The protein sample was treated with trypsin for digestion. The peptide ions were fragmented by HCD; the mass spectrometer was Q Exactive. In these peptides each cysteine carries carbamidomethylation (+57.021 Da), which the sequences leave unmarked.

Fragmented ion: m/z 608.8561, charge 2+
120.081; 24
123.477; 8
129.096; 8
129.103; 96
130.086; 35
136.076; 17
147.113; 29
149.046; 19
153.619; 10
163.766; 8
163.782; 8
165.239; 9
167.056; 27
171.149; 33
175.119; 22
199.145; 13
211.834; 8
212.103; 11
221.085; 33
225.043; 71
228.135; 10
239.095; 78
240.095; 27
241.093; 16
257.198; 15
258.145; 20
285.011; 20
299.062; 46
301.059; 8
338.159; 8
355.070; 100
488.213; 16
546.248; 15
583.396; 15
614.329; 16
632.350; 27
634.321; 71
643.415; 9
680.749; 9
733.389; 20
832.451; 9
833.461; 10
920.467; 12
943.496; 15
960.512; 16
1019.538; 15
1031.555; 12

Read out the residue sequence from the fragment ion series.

The precursor m/z of 608.8561 at charge 2+ translates to a neutral mass of 1215.698 Da.

For the y series, read from the C-terminus and start from water plus a proton (19.018):
y1 147.113: +128.095 = K
y 634.321: +487.208 = a gap that this step does not resolve
y 733.389: +99.068 = V
y 832.451: +99.062 = V
y 960.512: +128.061 = Q
Last y ion to MH+: 256.19 = perhaps K + K

The b series is read from the N-terminus and starts from a proton (1.007):
b2 257.198: +256.191 = perhaps K + K
b 583.396: +326.198 = a gap that this step does not resolve

Combined: <gap 256.191>QVV<gap 487.208>K. These steps give only the mass of each gap.

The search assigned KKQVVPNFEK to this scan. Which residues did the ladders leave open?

256.191: KK, 256.190 by calculation
487.208: PNFE, 487.207 by calculation
The whole peptide comes to 1215.698 Da, against 1215.698 measured.

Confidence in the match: 99%
Explained peaks: 129.103 y1-18, 634.321 y5, 130.086 y1-17, 147.113 y1, 120.081 imm(F), 258.145 y2-18, 733.389 y6, 960.512 y8, 488.213 internal PNFE, 943.496 y8-17, 583.396 b5, 257.198 b2, 832.451 y7